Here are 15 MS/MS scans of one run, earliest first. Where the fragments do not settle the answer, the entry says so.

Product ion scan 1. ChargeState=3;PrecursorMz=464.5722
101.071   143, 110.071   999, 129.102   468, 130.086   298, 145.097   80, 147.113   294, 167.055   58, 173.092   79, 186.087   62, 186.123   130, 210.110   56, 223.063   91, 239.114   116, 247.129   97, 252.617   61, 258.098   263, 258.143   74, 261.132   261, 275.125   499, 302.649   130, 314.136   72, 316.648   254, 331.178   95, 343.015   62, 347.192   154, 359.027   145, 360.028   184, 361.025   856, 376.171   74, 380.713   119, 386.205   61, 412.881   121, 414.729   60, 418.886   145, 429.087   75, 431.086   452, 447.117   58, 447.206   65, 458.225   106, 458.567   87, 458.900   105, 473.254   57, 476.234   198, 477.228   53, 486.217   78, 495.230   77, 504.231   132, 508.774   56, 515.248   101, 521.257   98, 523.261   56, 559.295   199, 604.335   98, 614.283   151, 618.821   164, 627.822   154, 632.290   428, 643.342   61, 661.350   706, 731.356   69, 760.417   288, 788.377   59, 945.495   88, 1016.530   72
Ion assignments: 147.113: y1+ +K; 347.192: y3+ +AE; 476.234: y4+ +E; 604.335: y5+ +K; 661.350: y6+ +G; 331.178: y6++; 760.417: y7+ +V; 380.713: y7++; 945.495: y9+ +GQ; 473.254: y9++; 1016.530: y10+ +A; 508.774: y10++; 559.295: y11++ +T; 627.822: y12++ +H; 418.886: y12+++; 275.125: b2+ +HH; 376.171: b3+ +T; 447.206: b4+ +A; 504.231: b5+ +G; 252.617: b5++; 632.290: b6+ +Q; 316.648: b6++; 731.356: b7+ +V; 788.377: b8+ +G; 523.261: b10++ +KE; 129.102: y1-H2O+; 130.086: y1-NH3+; 258.143: y2-H2O+; 458.225: y4-H2O+; 643.342: y6-H2O+; 618.821: y12-H2O++; 486.217: b5-H2O+; 614.283: b6-H2O+; 247.129: a2+; 458.567: precursor-H2O+++; 458.900: precursor-NH3+++; 145.097: internal-TA-CO; 173.092: internal-TA; 186.087: internal-GQ; 186.123: internal-GK; 239.114: internal-HT; 386.205: internal-GKEA; 101.071: imm. Q; 110.071: imm. H
Rank 1: HHTAGQVGKEAEK 99%
Chemical formula: C58H94N20O20 | Matched intensity: 70% | Species: Homo sapiens | Specificity: one end was not made by the enzyme

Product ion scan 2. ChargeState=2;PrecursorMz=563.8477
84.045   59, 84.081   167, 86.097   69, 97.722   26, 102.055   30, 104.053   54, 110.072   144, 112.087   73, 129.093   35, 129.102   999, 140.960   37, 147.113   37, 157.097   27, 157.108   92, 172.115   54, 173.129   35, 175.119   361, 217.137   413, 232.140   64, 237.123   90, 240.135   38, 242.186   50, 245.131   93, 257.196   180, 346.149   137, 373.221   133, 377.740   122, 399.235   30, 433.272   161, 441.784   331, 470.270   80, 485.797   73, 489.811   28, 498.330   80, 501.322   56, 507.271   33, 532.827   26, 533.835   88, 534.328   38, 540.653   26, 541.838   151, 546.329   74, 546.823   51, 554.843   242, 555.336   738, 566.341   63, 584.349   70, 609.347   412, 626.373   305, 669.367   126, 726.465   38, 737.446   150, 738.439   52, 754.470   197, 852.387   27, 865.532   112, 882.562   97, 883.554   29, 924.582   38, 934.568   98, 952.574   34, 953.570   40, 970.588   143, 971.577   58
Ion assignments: 175.119: y1+ +R; 626.373: y5+; 882.562: y7+ +KK; 441.784: y7++; 498.330: y8++ +I; 245.131: b2+ +MI; 501.322: b4+ +KK; 754.470: b6+ +PR; 377.740: b6++; 952.574: b8+ +PT; 157.108: y1-H2O+; 609.347: y5-NH3+; 865.532: y7-NH3+; 433.272: y7-NH3++; 489.811: y8-NH3++; 737.446: b6-NH3+; 934.568: b8-H2O+; 217.137: a2+; 924.582: a8+; 554.843: precursor-H2O++; 555.336: precursor-NH3++; 242.186: internal-IK; 257.196: internal-KK; 84.081: imm. K-NH3; 86.097: imm. L/I; 104.053: imm. M; 112.087: imm. R-NH3; 953.570: b8+ isotope
Rank 1: MIKKPRPTR 99%
Chemical formula: C49H91N17O11S | Matched intensity: 60% | Species: Homo sapiens | Specificity: one end was not made by the enzyme

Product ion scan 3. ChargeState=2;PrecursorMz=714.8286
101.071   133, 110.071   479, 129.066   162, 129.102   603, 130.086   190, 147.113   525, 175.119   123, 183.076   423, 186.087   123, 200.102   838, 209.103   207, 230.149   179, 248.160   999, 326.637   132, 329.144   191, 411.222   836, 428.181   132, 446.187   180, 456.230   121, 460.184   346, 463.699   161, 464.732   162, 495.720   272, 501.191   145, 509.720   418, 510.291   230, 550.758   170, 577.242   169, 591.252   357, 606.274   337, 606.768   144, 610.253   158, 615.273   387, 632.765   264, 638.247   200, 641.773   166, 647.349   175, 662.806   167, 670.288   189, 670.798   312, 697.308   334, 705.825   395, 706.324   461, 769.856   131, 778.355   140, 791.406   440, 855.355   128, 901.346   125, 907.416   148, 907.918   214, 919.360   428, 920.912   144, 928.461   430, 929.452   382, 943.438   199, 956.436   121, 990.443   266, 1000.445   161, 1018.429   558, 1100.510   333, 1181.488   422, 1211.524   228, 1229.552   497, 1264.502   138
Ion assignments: 147.113: y1+ +K; 248.160: y2+ +T; 411.222: y3+ +Y; 510.291: y4+ +V; 647.349: y5+ +H; 791.406: y7+ +GS; 928.461: y8+ +H; 464.732: y8++; 1100.510: y10+ +GD; 550.758: y10++; 1229.552: y11+ +E; 615.273: y11++; 200.102: b2+ +AQ; 329.144: b3+ +E; 501.191: b5+ +GD; 638.247: b6+ +H; 919.360: b9+ +GSH; 460.184: b9++; 1018.429: b10+ +V; 509.720: b10++; 1181.488: b11+ +Y; 591.252: b11++; 641.773: b12++ +T; 129.102: y1-H2O+; 130.086: y1-NH3+; 230.149: y2-H2O+; 606.274: y11-H2O++; 606.768: y11-NH3++; 670.798: y12-NH3++; 183.076: b2-NH3+; 901.346: b9-H2O+; 632.765: b12-H2O++; 610.253: a6+; 705.825: precursor-H2O++; 101.071: imm. Q; 110.071: imm. H; 706.324: precursor-H2O++ isotope
Rank 1: AQEGDHGSHVYTK 99%
Chemical formula: C60H89N19O22 | Matched intensity: 73% | Species: Homo sapiens | Specificity: one end was not made by the enzyme

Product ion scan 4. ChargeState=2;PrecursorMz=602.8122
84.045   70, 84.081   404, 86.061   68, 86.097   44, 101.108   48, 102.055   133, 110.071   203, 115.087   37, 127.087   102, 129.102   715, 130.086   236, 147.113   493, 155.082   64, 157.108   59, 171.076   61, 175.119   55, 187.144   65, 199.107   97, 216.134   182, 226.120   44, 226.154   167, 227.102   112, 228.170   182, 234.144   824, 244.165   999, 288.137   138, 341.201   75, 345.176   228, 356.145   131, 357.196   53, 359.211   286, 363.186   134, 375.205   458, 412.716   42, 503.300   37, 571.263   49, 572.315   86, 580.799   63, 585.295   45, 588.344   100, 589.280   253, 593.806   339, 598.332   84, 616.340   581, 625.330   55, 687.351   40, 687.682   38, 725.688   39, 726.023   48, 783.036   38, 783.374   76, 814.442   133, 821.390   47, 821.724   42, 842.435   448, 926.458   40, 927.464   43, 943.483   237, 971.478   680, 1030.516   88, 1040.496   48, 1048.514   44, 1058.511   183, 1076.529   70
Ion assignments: 147.113: y1+ +K; 234.144: y2+ +S; 363.186: y3+ +E; 589.280: y5+ +PE; 1048.514: y10+; 616.340: b6+; 357.196: b7++ +P; 842.435: b8+ +E; 971.478: b9+ +E; 1058.511: b10+ +S; 129.102: y1-H2O+; 130.086: y1-NH3+; 216.134: y2-H2O+; 345.176: y3-H2O+; 598.332: b6-H2O+; 412.716: b8-H2O++; 1040.496: b10-H2O+; 588.344: a6+; 814.442: a8+; 943.483: a9+; 1030.516: a10+; 593.806: precursor-H2O++; 199.107: internal-TP; 227.102: internal-PE; 356.145: internal-PEE; 84.045: imm. E-H2O; 84.081: imm. K-NH3; 86.097: imm. L/I; 101.108: imm. K; 102.055: imm. E
Rank 1: RTLSGTPEESK 99%
Chemical formula: C49H85N15O20 | Matched intensity: 65% | Species: Homo sapiens | Specificity: one end was not made by the enzyme

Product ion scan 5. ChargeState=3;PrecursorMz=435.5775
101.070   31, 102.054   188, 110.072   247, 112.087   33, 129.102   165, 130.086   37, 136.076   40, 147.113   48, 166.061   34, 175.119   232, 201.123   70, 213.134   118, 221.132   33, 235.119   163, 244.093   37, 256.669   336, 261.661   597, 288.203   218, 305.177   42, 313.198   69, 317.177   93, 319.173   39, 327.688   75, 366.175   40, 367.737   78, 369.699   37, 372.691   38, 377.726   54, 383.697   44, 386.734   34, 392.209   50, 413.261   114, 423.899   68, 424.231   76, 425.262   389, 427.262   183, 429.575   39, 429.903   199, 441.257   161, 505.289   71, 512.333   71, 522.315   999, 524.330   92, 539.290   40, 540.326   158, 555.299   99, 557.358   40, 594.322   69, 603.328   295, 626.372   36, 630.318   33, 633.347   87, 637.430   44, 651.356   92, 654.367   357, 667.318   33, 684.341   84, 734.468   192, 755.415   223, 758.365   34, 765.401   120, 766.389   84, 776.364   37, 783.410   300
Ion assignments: 175.119: y1+ +R; 288.203: y2+ +I; 425.262: y3+ +H; 213.134: y3++; 522.315: y4+ +P; 261.661: y4++; 651.356: y5+ +E; 765.401: y6+ +N; 603.328: y10++; 313.198: b3+ +VGR; 441.257: b4+ +Q; 221.132: b4++; 540.326: b5+ +V; 654.367: b6+ +N; 327.688: b6++; 783.410: b7+ +E; 392.209: b7++; 505.289: y4-NH3+; 633.347: y5-H2O+; 317.177: y5-H2O++; 594.322: y10-H2O++; 424.231: b4-NH3+; 319.173: b6-NH3++; 766.389: b7-NH3+; 383.697: b7-NH3++; 129.102: a2+; 413.261: a4+; 512.333: a5+; 626.372: a6+; 755.415: a7+; 429.575: precursor-H2O+++; 429.903: precursor-NH3+++; 235.119: internal-PH; 244.093: internal-NE; 101.070: imm. Q; 102.054: imm. E; 110.072: imm. H; 112.087: imm. R-NH3
Rank 1: VGRQVNEPHIR 99%
Chemical formula: C55H93N21O16 | Matched intensity: 77% | Species: Homo sapiens | Specificity: one end was not made by the enzyme

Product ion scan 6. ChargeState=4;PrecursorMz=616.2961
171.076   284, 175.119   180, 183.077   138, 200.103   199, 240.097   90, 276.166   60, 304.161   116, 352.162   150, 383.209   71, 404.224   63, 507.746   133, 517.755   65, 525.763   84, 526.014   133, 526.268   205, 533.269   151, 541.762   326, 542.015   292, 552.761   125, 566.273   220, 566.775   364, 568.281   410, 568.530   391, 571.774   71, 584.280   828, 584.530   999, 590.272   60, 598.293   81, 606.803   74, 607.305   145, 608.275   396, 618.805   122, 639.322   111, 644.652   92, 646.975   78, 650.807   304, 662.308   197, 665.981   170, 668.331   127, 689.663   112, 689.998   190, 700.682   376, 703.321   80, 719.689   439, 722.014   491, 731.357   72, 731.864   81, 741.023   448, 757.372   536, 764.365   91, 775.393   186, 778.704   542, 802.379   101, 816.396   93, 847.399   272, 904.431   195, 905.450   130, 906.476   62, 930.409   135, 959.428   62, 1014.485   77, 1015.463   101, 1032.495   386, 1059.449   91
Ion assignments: 175.119: y1+ +R; 590.272: y6+; 703.321: y7+ +P[Oxidation]; 352.162: y7++; 802.379: y8+ +V; 650.807: y13++; 646.975: y20+++; 665.981: y21+++ +G; 689.663: y22+++ +A; 722.014: y23+++ +P; 741.023: y24+++ +G; 778.704: y25+++ +P[Oxidation]; 584.280: y25++++; 905.450: b11+; 816.396: b10-H2O+; 200.103: internal-GAA; 598.293: internal-P[Oxidation]GRDGV; 584.530: y25++++ isotope; 689.998: y22+++ isotope
Rank 1: GAP[Oxidation]GPAGPRGAAGEP[Oxidation]GRDGVP[Oxidation]GGP[Oxidation]GMR 30%

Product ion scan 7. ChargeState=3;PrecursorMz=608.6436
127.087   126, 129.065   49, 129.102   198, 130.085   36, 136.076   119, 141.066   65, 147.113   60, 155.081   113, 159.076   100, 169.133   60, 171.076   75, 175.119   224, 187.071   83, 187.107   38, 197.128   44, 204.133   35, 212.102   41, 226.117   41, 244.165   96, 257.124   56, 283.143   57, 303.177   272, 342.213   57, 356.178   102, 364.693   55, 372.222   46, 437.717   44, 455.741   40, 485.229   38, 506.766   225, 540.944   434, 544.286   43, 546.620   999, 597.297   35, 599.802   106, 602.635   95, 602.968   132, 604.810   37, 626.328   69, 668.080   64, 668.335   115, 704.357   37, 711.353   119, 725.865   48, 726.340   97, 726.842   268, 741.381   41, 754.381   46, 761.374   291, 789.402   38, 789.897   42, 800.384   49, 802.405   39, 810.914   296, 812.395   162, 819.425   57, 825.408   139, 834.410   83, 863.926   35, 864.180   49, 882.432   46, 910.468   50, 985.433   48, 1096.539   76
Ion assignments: 175.119: y1+ +R; 303.177: y3+ +GA; 364.693: y7++; 506.766: y10++ +IGN; 599.802: y12++ +GE; 819.425: y16++; 546.620: y16+++; 187.071: b2+ +GE; 626.328: b6+; 812.395: b8+ +GE; 1096.539: b11+ +IGN; 597.297: b12++ +P; 761.374: b15++ +GRD; 789.897: b16++ +G; 825.408: b17++ +A; 711.353: y7-NH3+; 356.178: y7-NH3++; 882.432: y9-NH3+; 754.381: y15-NH3++; 810.914: y16-NH3++; 159.076: a2+; 602.635: precursor-H2O+++; 602.968: precursor-NH3+++; 127.087: internal-PG-CO; 129.065: internal-GA; 155.081: internal-PG; 171.076: internal-P[Oxidation]G; 212.102: internal-NP
Rank 1: GEP[Oxidation]GLRGEIGNPGRDGAR 35%

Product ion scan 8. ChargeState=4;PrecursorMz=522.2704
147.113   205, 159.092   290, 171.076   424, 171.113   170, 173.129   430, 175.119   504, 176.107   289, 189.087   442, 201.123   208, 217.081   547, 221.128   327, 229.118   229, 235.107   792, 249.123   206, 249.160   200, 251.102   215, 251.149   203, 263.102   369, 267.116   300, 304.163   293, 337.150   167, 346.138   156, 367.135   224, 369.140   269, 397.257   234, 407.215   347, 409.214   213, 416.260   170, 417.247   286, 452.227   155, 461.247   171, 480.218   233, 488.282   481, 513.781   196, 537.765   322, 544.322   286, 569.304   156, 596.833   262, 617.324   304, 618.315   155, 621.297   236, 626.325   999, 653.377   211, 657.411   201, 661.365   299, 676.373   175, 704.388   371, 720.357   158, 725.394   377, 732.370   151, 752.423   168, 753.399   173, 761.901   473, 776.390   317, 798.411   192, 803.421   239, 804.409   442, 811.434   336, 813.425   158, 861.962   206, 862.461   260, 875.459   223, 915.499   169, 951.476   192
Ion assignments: 147.113: y1+ +K; 397.257: y3+ +HI; 569.304: y5+ +GD; 626.325: y6+ +G; 725.394: y7+ +V; 704.388: y13++; 761.901: y14++ +D; 811.434: y15++ +V; 861.962: y16++ +T; 217.081: b2+ +TD; 346.138: b3-H2O+; 189.087: a2+; 367.135: internal-GGDH; 862.461: y16++ isotope
Rank 1: TDFTVDSRPLTQVGGDHIK 99%
Chemical formula: C90H144N26O31 | Matched intensity: 27% | Species: Homo sapiens | Specificity: one end was not made by the enzyme

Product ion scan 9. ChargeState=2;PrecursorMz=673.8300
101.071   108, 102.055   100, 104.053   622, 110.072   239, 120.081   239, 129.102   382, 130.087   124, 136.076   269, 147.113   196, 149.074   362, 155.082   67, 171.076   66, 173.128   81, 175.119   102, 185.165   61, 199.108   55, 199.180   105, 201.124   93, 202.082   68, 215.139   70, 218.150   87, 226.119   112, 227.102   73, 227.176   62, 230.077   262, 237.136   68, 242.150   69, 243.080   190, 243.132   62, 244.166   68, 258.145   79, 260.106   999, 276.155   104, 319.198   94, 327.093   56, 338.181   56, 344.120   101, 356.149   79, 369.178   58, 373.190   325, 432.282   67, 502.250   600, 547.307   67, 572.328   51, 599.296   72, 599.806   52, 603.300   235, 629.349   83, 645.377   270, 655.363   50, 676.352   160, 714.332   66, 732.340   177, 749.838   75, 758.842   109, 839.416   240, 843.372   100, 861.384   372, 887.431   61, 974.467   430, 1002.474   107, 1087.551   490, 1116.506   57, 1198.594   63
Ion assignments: 147.113: y1+ +K; 276.155: y2+ +E; 502.250: y4+ +PE; 603.300: y5+ +T; 732.340: y6+ +E; 861.384: y7+ +E; 974.467: y8+ +L; 1087.551: y9+ +L; 260.106: b2+ +MQ; 373.190: b3+ +L; 129.102: y1-H2O+; 130.087: y1-NH3+; 258.145: y2-H2O+; 714.332: y6-H2O+; 843.372: y7-H2O+; 243.080: b2-NH3+; 199.108: internal-TP; 199.180: internal-LL-CO; 215.139: internal-LE-CO; 227.102: internal-PE; 227.176: internal-LL; 242.150: internal-QL; 243.132: internal-LE; 101.071: imm. Q; 102.055: imm. E; 104.053: imm. M
Rank 1: MQLLEETPEEK 99%
Chemical formula: C57H95N13O22S | Matched intensity: 59% | Species: Homo sapiens | Specificity: one end was not made by the enzyme

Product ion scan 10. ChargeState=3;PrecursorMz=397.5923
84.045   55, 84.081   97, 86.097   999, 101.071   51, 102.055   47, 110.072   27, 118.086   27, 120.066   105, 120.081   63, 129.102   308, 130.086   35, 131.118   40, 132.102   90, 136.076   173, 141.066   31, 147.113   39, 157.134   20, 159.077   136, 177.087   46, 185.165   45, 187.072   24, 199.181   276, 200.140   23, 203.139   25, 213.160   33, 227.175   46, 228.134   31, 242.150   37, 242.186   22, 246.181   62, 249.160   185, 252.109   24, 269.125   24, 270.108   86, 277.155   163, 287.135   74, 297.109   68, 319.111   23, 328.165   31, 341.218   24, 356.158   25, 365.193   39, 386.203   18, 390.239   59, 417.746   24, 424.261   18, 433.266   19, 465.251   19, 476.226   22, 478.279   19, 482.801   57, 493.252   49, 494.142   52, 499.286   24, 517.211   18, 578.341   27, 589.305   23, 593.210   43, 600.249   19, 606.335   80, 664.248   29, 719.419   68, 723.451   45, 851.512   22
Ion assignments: 118.086: y1+ +V; 246.181: y2+ +K; 723.451: y6+; 851.512: y7+ +Q; 482.801: y8++ +L; 227.175: b2+ +LI; 719.419: b6+; 417.746: y7-NH3++; 199.181: a2+; 365.193: internal-NHI; 478.279: internal-NHIL; 493.252: internal-LQNH; 84.045: imm. Q-NH3; 84.081: imm. K-NH3; 86.097: imm. L/I; 101.071: imm. Q; 110.072: imm. H
Rank 1: LILQNHILKV 85%
Chemical formula: C56H99N15O13 | Matched intensity: 43% | Species: Homo sapiens | Specificity: one end was not made by the enzyme

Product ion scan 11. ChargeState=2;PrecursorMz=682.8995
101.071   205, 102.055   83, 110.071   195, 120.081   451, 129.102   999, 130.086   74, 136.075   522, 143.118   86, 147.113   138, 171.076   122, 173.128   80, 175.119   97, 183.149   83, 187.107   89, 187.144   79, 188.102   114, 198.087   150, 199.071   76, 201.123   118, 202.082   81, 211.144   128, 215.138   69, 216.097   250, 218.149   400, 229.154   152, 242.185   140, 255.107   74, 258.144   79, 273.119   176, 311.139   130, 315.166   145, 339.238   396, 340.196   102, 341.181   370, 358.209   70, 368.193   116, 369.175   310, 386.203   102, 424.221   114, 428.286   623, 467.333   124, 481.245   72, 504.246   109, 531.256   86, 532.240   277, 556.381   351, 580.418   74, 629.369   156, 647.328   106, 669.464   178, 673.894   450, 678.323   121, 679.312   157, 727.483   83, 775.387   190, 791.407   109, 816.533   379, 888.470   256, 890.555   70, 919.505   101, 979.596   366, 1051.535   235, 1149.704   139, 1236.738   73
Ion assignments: 218.149: y2+ +KA; 428.286: y4+ +PL; 556.381: y5+ +K; 669.464: y6+ +I; 816.533: y7+ +F; 979.596: y8+ +Y; 1149.704: y10+ +GL; 1236.738: y11+ +S; 216.097: b2+ +QS; 273.119: b3+ +G; 386.203: b4+ +L; 201.123: y2-NH3+; 198.087: b2-H2O+; 199.071: b2-NH3+; 255.107: b3-H2O+; 368.193: b4-H2O+; 369.175: b4-NH3+; 531.256: b5-H2O+; 532.240: b5-NH3+; 678.323: b6-H2O+; 679.312: b6-NH3+; 791.407: b7-H2O+; 919.505: b8-H2O+; 629.369: b11-H2O++; 101.071: a1+; 188.102: a2+; 358.209: a4+; 673.894: precursor-H2O++; 183.149: internal-PL-CO; 211.144: internal-PL; 242.185: internal-IK; 258.144: internal-SGL; 311.139: internal-YF; 339.238: internal-IKP; 424.221: internal-LYF; 467.333: internal-KPLK; 481.245: internal-GLYF; 120.081: imm. F; 136.075: imm. Y
Rank 1: QSGLYFIKPLKA 99%
Chemical formula: C66H105N15O16 | Matched intensity: 66% | Species: Homo sapiens | Specificity: one end was not made by the enzyme

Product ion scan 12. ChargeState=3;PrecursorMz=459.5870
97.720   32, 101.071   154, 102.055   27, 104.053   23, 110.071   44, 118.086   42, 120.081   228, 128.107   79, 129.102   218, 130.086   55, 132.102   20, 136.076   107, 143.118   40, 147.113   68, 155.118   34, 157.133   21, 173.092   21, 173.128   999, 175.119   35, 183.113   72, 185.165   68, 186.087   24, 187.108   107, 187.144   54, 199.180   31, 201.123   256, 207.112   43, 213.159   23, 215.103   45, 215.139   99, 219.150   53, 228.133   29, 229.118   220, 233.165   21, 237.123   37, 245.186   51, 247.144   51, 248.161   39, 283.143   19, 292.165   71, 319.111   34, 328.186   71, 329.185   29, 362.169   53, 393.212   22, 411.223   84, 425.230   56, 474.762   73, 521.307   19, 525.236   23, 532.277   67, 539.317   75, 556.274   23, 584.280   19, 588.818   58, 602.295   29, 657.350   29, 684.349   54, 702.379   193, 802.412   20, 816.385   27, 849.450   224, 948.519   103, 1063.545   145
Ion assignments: 147.113: y1+ +K; 248.161: y2+ +T; 411.223: y3+ +Y; 539.317: y4+ +K; 702.379: y5+ +Y; 849.450: y6+ +F; 425.230: y6++; 948.519: y7+ +V; 474.762: y7++; 1063.545: y8+ +D; 532.277: y8++; 588.818: y9++ +I; 201.123: b2+ +TV; 129.102: y1-H2O+; 130.086: y1-NH3+; 393.212: y3-H2O+; 521.307: y4-H2O+; 183.113: b2-H2O+; 173.128: a2+; 185.165: internal-VI-CO; 187.108: internal-DV-CO; 213.159: internal-VI; 215.103: internal-DV; 219.150: internal-VF-CO; 229.118: internal-ID; 247.144: internal-VF; 292.165: internal-YK; 328.186: internal-VID; 362.169: internal-DVF; 525.236: internal-DVFY; 556.274: internal-YKYT; 602.295: internal-FYKY; 120.081: imm. F; 136.076: imm. Y
Rank 1: TVIDVFYKYTK 99%
Chemical formula: C67H101N13O18 | Matched intensity: 77% | Species: Homo sapiens | Specificity: one end was not made by the enzyme

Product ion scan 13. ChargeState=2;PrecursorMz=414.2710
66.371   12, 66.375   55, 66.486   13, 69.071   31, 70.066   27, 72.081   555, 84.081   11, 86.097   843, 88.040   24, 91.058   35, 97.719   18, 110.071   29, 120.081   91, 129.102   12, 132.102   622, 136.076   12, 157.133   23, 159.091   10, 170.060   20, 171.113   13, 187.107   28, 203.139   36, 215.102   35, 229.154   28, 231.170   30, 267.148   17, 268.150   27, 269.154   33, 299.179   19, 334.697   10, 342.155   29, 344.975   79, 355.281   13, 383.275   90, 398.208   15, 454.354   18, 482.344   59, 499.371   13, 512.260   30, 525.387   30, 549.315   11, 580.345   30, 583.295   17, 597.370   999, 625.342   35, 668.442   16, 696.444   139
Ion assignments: 132.102: y1+ +I; 231.170: y2+ +V; 383.275: b3+ +RLI; 482.344: b4+ +V; 597.370: b5+ +D; 696.444: b6+ +V; 580.345: b5-NH3+; 355.281: a3+; 668.442: a6+; 187.107: internal-VD-CO; 215.102: internal-VD; 72.081: imm. V; 86.097: imm. L/I; 88.040: imm. D
Rank 1: RLIVDVI 80%

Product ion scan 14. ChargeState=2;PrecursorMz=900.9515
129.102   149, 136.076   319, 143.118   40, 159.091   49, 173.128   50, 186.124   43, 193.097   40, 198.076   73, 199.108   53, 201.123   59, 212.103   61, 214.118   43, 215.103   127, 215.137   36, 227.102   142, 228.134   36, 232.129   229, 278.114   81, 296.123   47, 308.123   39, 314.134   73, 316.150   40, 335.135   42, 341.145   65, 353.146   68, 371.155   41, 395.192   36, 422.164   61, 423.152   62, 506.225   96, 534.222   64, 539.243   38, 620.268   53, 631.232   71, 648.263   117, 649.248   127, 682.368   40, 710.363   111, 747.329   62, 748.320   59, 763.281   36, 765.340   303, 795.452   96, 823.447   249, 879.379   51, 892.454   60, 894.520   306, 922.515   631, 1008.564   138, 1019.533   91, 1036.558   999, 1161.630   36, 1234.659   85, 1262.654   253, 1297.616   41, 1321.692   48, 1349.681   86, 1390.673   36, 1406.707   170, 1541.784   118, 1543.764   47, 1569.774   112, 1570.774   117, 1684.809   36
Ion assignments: 232.129: y2+ +NV; 395.192: y3+ +Y; 539.243: y5+ +SG; 765.340: y7+ +PE; 879.379: y8+ +N; 710.363: b6+; 823.447: b7+ +L; 922.515: b8+ +V; 1036.558: b9+ +N; 1262.654: b11+ +PE; 1349.681: b12+ +S; 1406.707: b13+ +G; 1569.774: b14+ +Y; 214.118: y2-H2O+; 215.103: y2-NH3+; 747.329: y7-H2O+; 748.320: y7-NH3+; 1019.533: b9-NH3+; 682.368: a6+; 795.452: a7+; 894.520: a8+; 1008.564: a9+; 1234.659: a11+; 1321.692: a12+; 1541.784: a14+; 199.108: internal-PE-CO; 212.103: internal-NP; 227.102: internal-PE; 278.114: internal-YN; 296.123: internal-PES-H2O; 308.123: internal-YGS; 314.134: internal-PES; 335.135: internal-GYN; 341.145: internal-NPE; 371.155: internal-PESG; 422.164: internal-SGYN; 534.222: internal-PESGY; 648.263: internal-PESGYN; 136.076: imm. Y; 1570.774: b14+ isotope
Rank 1: RVYGSFLVNPESGYNV 99%
Chemical formula: C82H121N21O25 | Matched intensity: 81% | Species: Homo sapiens | Specificity: one end was not made by the enzyme

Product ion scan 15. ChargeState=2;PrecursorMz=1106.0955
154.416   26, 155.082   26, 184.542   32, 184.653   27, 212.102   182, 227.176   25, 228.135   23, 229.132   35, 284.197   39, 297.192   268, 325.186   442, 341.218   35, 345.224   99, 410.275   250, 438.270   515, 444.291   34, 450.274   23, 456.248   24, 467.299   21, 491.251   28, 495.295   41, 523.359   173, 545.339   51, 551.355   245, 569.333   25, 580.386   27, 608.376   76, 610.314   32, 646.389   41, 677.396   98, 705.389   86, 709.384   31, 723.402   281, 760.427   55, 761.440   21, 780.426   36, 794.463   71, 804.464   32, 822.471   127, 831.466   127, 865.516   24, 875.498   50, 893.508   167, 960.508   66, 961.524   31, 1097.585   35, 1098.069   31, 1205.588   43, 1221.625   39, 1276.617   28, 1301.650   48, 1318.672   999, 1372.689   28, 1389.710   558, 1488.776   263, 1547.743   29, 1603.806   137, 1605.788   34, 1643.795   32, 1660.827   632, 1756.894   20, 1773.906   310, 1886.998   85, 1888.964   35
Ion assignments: 345.224: y3+ +GRI; 444.291: y4+ +V; 545.339: y5+ +T; 646.389: y6+ +T; 760.427: y7+ +N; 831.466: y8+ +A; 960.508: y9+ +E; 1221.625: y11+ +NF; 1318.672: y12+ +P; 1389.710: y13+ +A; 1488.776: y14+ +V; 1603.806: y15+ +D; 1660.827: y16+ +G; 1773.906: y17+ +L; 1886.998: y18+ +L; 155.082: b2+ +PG; 212.102: b3+ +G; 325.186: b4+ +L; 438.270: b5+ +L; 551.355: b6+ +L; 608.376: b7+ +G; 723.402: b8+ +D; 822.471: b9+ +V; 893.508: b10+ +A; 1301.650: y12-NH3+; 1372.689: y13-NH3+; 1643.795: y16-NH3+; 1756.894: y17-NH3+; 705.389: b8-H2O+; 804.464: b9-H2O+; 875.498: b10-H2O+; 297.192: a4+; 410.275: a5+; 523.359: a6+; 865.516: a10+; 1097.585: precursor-NH3++; 227.176: internal-LL; 228.135: internal-GGL; 284.197: internal-GLL; 341.218: internal-GGLL
Rank 1: PGGLLLGDVAPNFEANTTVGRI 99%
Chemical formula: C98H159N27O31 | Matched intensity: 89% | Species: Homo sapiens | Specificity: one end was not made by the enzyme

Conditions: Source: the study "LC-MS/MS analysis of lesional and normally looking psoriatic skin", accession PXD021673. Taxonomy: Homo sapiens. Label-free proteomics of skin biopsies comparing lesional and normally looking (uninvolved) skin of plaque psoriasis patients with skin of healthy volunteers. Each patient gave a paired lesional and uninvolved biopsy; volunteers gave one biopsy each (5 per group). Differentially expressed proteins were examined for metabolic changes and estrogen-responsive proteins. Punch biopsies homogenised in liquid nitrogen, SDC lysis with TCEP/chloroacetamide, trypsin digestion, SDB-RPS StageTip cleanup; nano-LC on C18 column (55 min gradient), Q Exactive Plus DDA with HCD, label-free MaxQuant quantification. Sample conditions: material: healthy skin; clinical group: healthy volunteer. Protease used: trypsin. Fragmented using HCD.